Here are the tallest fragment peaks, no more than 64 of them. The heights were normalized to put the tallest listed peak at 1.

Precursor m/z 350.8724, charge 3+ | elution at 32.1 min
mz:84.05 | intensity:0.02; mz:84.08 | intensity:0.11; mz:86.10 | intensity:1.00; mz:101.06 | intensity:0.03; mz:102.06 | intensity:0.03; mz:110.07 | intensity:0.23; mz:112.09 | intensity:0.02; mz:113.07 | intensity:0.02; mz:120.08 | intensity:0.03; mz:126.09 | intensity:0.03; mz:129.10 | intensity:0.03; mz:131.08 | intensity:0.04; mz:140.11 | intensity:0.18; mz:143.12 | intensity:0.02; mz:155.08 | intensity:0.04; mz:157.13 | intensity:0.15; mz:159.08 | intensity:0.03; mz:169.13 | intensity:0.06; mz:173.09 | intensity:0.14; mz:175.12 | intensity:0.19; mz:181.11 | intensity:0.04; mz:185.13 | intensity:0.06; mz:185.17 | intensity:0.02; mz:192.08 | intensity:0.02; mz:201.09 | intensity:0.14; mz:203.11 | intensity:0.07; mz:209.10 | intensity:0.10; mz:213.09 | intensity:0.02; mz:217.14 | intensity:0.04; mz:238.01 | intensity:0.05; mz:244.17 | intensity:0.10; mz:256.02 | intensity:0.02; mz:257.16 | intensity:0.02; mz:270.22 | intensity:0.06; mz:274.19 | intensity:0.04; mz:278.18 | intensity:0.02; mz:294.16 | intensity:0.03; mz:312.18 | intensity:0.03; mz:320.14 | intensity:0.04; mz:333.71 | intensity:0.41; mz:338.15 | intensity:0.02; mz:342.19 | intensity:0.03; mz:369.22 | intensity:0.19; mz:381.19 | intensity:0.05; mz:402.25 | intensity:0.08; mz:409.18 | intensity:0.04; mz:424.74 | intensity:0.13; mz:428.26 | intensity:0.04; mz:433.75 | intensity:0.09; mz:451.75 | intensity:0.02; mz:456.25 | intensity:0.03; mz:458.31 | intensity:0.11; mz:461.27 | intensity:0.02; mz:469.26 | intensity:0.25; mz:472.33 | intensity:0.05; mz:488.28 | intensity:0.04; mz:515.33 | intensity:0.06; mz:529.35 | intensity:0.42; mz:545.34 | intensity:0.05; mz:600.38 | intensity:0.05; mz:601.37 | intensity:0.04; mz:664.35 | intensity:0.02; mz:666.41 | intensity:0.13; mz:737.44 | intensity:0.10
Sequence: LAEAHAK[+56.0262]VR
ID confidence: 0.90
Modifications: propionylation on K7; Monoisotopic mass: 1049.5982 Da; Backbone bonds with an ion: 8 of 8; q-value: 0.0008
Identified fragments: 84.05 imm E-H2O; 86.10 imm L/I; 102.06 imm E; 110.07 imm H; 112.09 imm R-NH3; 157.13 a2; 173.09 internal-AE-CO; 175.12 y1; 181.11 internal-AH-CO; 185.13 b2; 201.09 internal-AE; 209.10 internal-AH; 257.16 y2-NH3; 274.19 y2; 320.14 internal-EAH-H2O; 333.71 y5++; 338.15 internal-EAH; 369.22 y6++; 409.18 internal-AEAH; 424.74 y7-H2O++; 433.75 y7++; 458.31 y3; 469.26 y8++; 529.35 y4; 666.41 y5; 737.44 y6

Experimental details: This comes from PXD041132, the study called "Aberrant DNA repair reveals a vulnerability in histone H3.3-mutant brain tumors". Source organism: Homo sapiens. Sample conditions: strain: U2OS; material: cells (histone gel bands from total extract). Proteins were subjected to digestion with trypsin. Measured on Q Exactive HF (HCD).